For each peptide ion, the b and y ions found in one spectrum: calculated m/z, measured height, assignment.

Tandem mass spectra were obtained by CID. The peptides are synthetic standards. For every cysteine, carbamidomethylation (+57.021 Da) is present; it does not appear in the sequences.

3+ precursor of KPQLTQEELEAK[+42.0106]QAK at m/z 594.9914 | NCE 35
716.394   100% "y6" / 818.931   91% "b14 2+" / 587.351   74% "y5" / 534.290   66% "b9 2+" /
516.314   56% "y4" / 634.330   47% "b11 2+" / 719.383   44% "b12 2+" / 477.748   35% "b8 2+" /
783.412   30% "b13 2+" / 829.478   30% "y7" / 954.489   27% "b8" / 346.208   23% "y3" /
415.243   22% "y7 2+" / 1067.573   13% "b9" / 825.446   12% "b7" / 568.345   10% "b5" /
696.404   9% "b6" / 467.298   8% "b4" / 413.227   7% "b7 2+" / 218.150   5% "y2" /
294.179   5% "y5 2+" / 358.701   5% "y6 2+" / 958.520   5% "y8" / 226.155   4% "b2" /
544.285   4% "y9 2+" / 258.661   3% "y4 2+" / 354.214   3% "b3" / 479.764   3% "y8 2+" /
715.380   3% "y12 2+" / 779.410   3% "y13 2+" / 598.812   2% "b10 2+" / 608.314   2% "y10 2+" /
658.838   2% "y11 2+" / 827.936   2% "y14 2+" / 1087.563   2% "y9" / 1196.616   2% "b10"

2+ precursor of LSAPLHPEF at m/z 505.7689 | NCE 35
739.377   100% "y6" / 810.414   86% "y7" / 405.711   50% "y7 2+" / 201.123   26% "b2" /
897.446   21% "y8" / 392.182   19% "y3" / 619.356   12% "b6" / 370.192   10% "y6 2+" /
423.229   10% "b8 2+" / 272.160   6% "b3" / 845.452   6% "b8" / 166.086   5% "y1" /
482.297   5% "b5" / 529.241   5% "y4" / 449.227   3% "y8 2+" / 642.325   3% "y5"

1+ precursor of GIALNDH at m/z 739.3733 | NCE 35
569.268   100% "y5" / 498.231   65% "y4" / 385.147   54% "y3" / 584.304   41% "b6" /
271.104   23% "y2" / 355.234   14% "b4" / 242.150   7% "b3" / 469.277   5% "b5" /
682.352   1% "y6"

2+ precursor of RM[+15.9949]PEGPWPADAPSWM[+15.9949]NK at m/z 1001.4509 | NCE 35
849.392   100% "y7" / 1153.510   100% "b10" / 1224.547   29% "b11" / 778.355   21% "y6" /
870.393   21% "b7" / 1132.509   21% "y10" / 530.239   14% "b4" / 871.377   14% "b15 2+" /
1472.663   14% "y13" / 928.398   7% "b16 2+" / 964.419   7% "y8"

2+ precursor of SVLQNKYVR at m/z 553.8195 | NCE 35
460.769   100% "y7 2+" / 679.389   23% "y5" / 807.447   19% "y6" / 920.531   16% "y7" /
437.251   14% "y3" / 932.520   14% "b8" / 274.187   8% "y2" / 670.388   8% "b6" /
175.119   6% "y1" / 187.108   6% "b2" / 300.192   5% "b3" / 404.227   5% "y6 2+" /
833.452   5% "b7" / 428.250   3% "b4" / 542.293   3% "b5" / 510.303   2% "y8 2+" /
565.346   2% "y4"

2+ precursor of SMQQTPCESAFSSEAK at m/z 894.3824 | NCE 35
1212.520   100% "y11" / 1313.568   24% "y12" / 576.245   21% "b5" / 521.257   9% "y5" /
826.394   8% "y8" / 558.237   7% "y10 2+" / 668.325   6% "y6" / 1441.572   6% "b13" /
1267.508   5% "b11" / 475.197   4% "b4" / 606.764   4% "y11 2+" / 739.362   4% "y7" /
955.437   3% "y9" / 347.138   2% "b3" / 434.225   2% "y4" / 657.288   2% "y12 2+" /
721.317   2% "y13 2+" / 962.371   2% "b8" / 1115.467   2% "y10" / 1120.440   2% "b10" /
1354.540   2% "b12" / 1570.615   2% "b14" / 1641.652   2% "b15" / 833.328   1% "b7" /
1049.403   1% "b9"